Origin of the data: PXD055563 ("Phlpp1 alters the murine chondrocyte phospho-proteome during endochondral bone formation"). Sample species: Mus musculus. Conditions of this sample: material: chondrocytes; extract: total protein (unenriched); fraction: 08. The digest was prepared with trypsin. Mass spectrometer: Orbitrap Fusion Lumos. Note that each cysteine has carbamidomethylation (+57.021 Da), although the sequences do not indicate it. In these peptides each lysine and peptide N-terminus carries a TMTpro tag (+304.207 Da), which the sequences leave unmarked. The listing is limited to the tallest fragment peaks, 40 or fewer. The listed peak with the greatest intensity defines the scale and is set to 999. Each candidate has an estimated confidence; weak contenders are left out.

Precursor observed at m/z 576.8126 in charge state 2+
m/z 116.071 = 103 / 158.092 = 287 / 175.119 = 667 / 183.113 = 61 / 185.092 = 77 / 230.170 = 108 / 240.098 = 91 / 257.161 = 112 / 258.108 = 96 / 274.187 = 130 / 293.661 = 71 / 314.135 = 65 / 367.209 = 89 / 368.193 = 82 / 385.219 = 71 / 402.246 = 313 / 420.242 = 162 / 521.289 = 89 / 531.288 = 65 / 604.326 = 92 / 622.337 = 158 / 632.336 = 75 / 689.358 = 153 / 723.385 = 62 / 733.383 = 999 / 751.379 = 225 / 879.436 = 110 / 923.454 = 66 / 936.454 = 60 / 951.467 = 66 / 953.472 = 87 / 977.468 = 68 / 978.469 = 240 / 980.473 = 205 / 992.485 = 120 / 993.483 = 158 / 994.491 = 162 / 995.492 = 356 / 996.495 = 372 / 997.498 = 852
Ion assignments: y1 at 175.119 | y2 at 274.187 | y3 at 402.246 | y4 at 531.288 | y5 at 632.336 | y6 at 733.383 | b1 at 420.242 | b2 at 521.289 | b3 at 622.337 | b4 at 751.379 | b5 at 879.436 | y1-NH3 at 158.092 | y2-NH3 at 257.161 | y3-NH3 at 385.219 | b3-H2O at 604.326 | a4 at 723.385 | EQ-H2O internal at 240.098 | EQ internal at 258.108
First choice: DTTEQVR
Confidence in the match: almost certain, 99%
Next best: none
PTMs: only the fixed ones
Monoisotopic mass: 1151.6107 Da
Precursor mass error: -0.1 ppm
Matched intensity: 51%
Bonds covered: 6 of 6
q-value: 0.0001
Order taken from the database: none